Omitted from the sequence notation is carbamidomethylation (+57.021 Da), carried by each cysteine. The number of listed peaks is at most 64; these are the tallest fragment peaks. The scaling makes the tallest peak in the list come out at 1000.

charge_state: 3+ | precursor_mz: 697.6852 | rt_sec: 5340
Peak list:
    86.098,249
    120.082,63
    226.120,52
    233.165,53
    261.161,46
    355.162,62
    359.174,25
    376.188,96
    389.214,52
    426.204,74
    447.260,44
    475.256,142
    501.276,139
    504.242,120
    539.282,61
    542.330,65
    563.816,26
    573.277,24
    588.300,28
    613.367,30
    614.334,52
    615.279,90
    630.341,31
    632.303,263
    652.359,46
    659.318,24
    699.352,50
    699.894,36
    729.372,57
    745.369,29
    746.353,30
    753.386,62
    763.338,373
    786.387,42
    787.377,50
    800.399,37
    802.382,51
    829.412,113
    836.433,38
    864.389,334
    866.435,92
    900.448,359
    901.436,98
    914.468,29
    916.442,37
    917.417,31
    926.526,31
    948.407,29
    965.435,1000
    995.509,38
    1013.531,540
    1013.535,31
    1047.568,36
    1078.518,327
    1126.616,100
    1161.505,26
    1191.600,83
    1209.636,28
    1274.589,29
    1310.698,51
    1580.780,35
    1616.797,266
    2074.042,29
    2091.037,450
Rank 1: FLDVPQEALITTMQDNQK
Confidence: confident
Mods: none
Molecular formula: C91H147N23O31S
Share of listed intensity explained: 77%
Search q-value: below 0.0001
Measured neutral mass: 2090.034 Da
Order not fixed by the main ion series: F1-L2, P5-E7, N16-K18
Peak assignments: 86.098 imm. L/I, 120.082 imm. F, 226.120 int(PQ), 233.165 a2, 261.161 b2, 355.162 int(PQE), 376.188 b3, 389.214 y3, 447.260 a4, 475.256 b4, 504.242 y4, 539.282 int(PQEAL), 615.279 y5-NH3, 632.303 y5, 763.338 y6, 829.412 b7, 864.389 y7, 900.448 b8, 948.407 y8-NH3, 965.435 y8, 1013.531 b9, 1078.518 y9, 1126.616 b10, 1191.600 y10, 1310.698 b12-H2O, 1616.797 y14, 2091.037 precursor

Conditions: The sample originates from Pseudomonas fluorescens. The sample: material: cells; medium: BHI broth; time: 24 h growth; extract: whole-cell lysate, tryptic digest. Digestion enzyme: trypsin. Instrument | TripleTOF 6600.